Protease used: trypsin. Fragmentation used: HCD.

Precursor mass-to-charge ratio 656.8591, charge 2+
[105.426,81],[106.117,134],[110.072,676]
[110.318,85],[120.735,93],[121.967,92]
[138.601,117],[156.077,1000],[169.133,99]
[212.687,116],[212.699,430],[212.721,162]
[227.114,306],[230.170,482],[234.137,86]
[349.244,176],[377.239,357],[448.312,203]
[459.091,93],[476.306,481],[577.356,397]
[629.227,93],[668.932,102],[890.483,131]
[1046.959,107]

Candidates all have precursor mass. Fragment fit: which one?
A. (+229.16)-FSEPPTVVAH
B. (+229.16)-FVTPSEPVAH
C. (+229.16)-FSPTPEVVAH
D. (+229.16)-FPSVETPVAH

The answer is B.

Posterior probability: 0.99
Annotated peaks:
156.08 y1
110.07 immonium H
230.17 intact tag
476.31 b2
577.36 b3
377.24 b1
227.11 y2
448.31 a2
349.24 a1
890.48 b6